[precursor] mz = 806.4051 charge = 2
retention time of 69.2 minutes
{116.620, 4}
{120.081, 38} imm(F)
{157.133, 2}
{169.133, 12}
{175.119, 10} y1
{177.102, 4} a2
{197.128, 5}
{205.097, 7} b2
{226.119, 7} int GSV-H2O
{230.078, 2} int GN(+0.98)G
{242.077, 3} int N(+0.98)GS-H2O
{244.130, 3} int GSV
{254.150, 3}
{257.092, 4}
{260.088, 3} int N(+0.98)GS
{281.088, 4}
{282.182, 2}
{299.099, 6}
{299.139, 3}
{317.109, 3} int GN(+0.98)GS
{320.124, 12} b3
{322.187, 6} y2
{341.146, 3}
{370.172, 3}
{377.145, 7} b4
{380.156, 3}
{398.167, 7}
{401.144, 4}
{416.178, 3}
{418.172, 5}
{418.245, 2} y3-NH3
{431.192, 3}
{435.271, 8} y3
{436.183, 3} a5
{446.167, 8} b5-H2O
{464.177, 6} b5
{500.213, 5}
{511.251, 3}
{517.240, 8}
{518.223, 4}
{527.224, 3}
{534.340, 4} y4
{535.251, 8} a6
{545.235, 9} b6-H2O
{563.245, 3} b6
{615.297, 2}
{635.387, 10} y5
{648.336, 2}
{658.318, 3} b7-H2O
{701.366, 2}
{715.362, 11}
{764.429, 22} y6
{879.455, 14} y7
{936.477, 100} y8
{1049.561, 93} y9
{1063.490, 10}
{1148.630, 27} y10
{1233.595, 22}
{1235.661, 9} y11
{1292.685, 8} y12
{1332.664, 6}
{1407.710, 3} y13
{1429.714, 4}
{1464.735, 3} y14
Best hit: FGN(+0.98)GSVLGDETVLFR
Conf.: 0.99
Competing matches: none
Modified residues: deamidation on N3; Elemental formula: C72H110N18O24; Calculated monoisotopic mass: 1610.7940 Da; Mass error: +1.0 ppm; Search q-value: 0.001; Observed mass: 1610.796 Da; Order not shown by the fragments: none

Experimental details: Proteolytic enzyme: trypsin. Which instrument and fragmentation? Orbitrap Exploris 480 and HCD.